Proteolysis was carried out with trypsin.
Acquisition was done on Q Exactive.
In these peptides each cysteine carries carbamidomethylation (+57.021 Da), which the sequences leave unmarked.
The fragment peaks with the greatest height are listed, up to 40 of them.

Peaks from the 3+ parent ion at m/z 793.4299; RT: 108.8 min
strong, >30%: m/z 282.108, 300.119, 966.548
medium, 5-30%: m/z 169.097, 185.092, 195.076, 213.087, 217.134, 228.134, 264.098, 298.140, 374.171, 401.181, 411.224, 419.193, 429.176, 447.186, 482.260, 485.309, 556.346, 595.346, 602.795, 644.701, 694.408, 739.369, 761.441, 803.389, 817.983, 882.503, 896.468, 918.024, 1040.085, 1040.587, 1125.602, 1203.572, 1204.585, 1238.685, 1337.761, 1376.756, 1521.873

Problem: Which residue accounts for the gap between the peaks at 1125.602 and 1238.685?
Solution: Gap: 113.083 | Match: leucine or isoleucine (L/I) | Residue mass: 113.084

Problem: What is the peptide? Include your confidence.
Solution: DPSFPAEIALVLSNRPDAPGLAK (0.99)

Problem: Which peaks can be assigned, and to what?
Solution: {"485.31": "y5", "556.35": "y6", "1125.60": "y11", "1238.69": "y12", "1337.76": "y13", "1521.87": "y15", "761.44": "y15++", "817.98": "y16++", "882.50": "y17++", "918.02": "y18++", "966.55": "y19++", "1040.09": "y20++", "213.09": "b2", "300.12": "b3", "447.19": "b4", "195.08": "b2-H2O", "282.11": "b3-H2O", "429.18": "b4-H2O", "185.09": "a2", "419.19": "a4", "169.10": "internal-PA", "298.14": "internal-PAE", "411.22": "internal-PAEI", "482.26": "internal-PAEIA", "595.35": "internal-PAEIAL", "1040.59": "y20++ isotope"}

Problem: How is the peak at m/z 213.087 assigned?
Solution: mz=213.087; ion=b2; description=the first 2 residues (DP), charge 1+

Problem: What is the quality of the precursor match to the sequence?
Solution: Error in ppm: +1.6 (calculated m/z 793.4287).